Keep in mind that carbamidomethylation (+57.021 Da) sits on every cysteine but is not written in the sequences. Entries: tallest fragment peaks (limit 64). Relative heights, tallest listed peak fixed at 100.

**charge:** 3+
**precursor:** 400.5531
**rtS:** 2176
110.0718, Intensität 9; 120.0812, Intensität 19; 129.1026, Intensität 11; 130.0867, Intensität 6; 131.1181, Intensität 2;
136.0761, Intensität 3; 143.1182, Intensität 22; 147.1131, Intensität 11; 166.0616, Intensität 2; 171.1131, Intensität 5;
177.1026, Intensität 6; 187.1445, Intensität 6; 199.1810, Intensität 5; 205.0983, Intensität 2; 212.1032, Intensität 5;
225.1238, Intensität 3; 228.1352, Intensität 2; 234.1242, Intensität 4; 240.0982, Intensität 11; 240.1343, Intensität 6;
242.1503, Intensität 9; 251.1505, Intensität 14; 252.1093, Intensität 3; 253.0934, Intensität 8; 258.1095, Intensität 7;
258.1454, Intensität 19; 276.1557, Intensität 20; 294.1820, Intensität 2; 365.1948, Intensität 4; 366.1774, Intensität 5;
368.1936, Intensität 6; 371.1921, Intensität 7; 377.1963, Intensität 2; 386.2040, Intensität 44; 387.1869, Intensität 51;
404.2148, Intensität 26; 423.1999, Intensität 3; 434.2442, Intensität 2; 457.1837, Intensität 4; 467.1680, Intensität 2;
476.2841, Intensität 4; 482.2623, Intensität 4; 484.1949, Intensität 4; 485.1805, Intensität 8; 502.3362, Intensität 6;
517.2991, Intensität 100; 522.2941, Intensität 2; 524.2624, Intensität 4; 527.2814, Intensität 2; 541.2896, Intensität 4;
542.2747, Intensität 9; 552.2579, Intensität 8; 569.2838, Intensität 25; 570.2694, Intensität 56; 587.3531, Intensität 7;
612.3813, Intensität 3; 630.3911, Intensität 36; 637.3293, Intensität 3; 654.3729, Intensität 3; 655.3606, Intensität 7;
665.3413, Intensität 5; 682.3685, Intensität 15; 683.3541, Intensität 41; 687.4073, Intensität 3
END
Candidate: IHN[Deamidated]FGLIQEK
Confidence in the match: secure, 99%
Runners-up: none
Precursor error: +2.4 ppm
Matched intensity: 74%
Backbone bonds with an ion: 8 of 9
Protein: Very long-chain specific acyl-CoA dehydrogenase, mitochondrial (ACADVL, P49748)
Protein positions: 373-382
Stretches of unproven order: I1-H2
Peak annotations: 110.0718 = immonium H | 120.0812 = immonium F | 129.1026 = y1-H2O | 130.0867 = y1-NH3 | 143.1182 = GL-CO internal | 147.1131 = y1 | 171.1131 = GL internal | 177.1026 = FG-CO internal | 205.0983 = FG internal | 240.0982 = QE-H2O internal | 242.1503 = IQ internal | 251.1505 = b2 | 253.0934 = HN[Deamidated] internal | 258.1095 = QE internal | 258.1454 = y2-H2O | 276.1557 = y2 | 366.1774 = b3 | 371.1921 = IQE internal | 386.2040 = y3-H2O | 387.1869 = y3-NH3 | 404.2148 = y3 | 457.1837 = HN[Deamidated]FG internal | 517.2991 = y4 | 542.2747 = a5 | 552.2579 = b5-H2O | 570.2694 = b5 | 655.3606 = a6 | 665.3413 = b6-H2O | 683.3541 = b6 | 687.4073 = y6

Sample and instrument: The sample under study is from Homo sapiens. Protein digestion was performed with trypsin. Fragmentation mode: HCD.